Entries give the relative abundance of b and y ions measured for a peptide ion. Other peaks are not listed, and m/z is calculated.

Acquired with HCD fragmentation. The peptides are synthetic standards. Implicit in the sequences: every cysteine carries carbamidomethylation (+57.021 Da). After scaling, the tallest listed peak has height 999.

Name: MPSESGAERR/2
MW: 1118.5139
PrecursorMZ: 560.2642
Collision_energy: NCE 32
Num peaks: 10
175.119 527 y1
229.101 148 b2
331.220 411 y2
338.180 236 y6++
446.218 241 y8++
494.744 999 y9++
675.353 115 y6
891.428 155 y8
945.409 216 b9
988.481 158 y9

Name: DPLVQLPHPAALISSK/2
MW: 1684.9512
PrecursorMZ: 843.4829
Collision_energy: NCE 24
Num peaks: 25
147.113 12 y1
213.087 29 b2
234.145 29 y2
321.177 71 y3
326.171 320 b3
425.239 245 b4
434.261 39 y4
553.298 213 b5
626.856 23 b12++
631.367 75 y12++
666.382 526 b6
680.901 190 y13++
683.398 36 b13++
737.443 70 y14++
785.969 917 y15++
786.472 337 y8
900.494 48 b8
923.531 24 y9
1020.584 999 y10
1133.668 200 y11
1139.621 23 b11
1252.705 25 b12
1261.726 330 y12
1360.795 61 y13
1365.789 57 b13

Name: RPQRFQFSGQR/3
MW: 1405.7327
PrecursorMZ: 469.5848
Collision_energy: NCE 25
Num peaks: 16
175.119 356 y1
254.161 36 b2
269.664 133 b4++
297.653 34 y5++
343.198 36 b5++
360.199 108 y3
407.228 74 b6++
447.231 236 y4
480.762 91 b7++
524.278 127 b8++
552.789 229 b9++
577.297 34 y9++
594.299 282 y5
616.818 691 b10++
625.823 999 y10++
869.426 72 y7

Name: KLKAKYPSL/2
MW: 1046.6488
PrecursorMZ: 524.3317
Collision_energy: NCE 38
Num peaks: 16
132.102 94 y1
219.134 239 y2
242.186 290 b2
316.187 999 y3
370.281 66 b3
403.742 62 y7++
415.268 65 b7++
441.318 138 b4
458.784 72 b8++
479.250 366 y4
569.413 127 b5
607.345 112 y5
678.382 190 y6
732.477 268 b6
806.477 490 y7
919.561 152 y8

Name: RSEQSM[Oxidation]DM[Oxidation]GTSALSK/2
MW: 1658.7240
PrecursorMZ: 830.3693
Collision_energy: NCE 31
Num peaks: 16
147.113 440 y1
234.145 999 y2
347.229 417 y3
373.183 127 b3
418.266 209 y4
499.189 118 b8++
501.242 178 b4
505.298 216 y5
578.224 156 b10++
663.367 160 y7
735.309 115 b6
810.403 206 y8
850.336 402 b7
997.371 112 b8
1313.510 257 b12
1426.594 174 b13

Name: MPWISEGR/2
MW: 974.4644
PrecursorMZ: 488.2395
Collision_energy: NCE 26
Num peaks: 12
175.119 21 y1
229.101 72 b2
232.140 51 y2
361.183 28 y3
374.193 85 y6++
415.180 127 b3
422.719 999 y7++
448.215 303 y4
528.264 35 b4
561.299 270 y5
747.378 402 y6
844.431 309 y7

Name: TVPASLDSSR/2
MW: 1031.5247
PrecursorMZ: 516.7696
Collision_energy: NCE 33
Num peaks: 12
175.119 118 y1
201.123 162 b2
262.151 12 y2
349.183 97 y3
416.712 999 y8++
464.210 78 y4
466.246 41 y9++
577.294 67 y5
664.326 313 y6
684.356 14 b7
735.363 157 y7
832.416 383 y8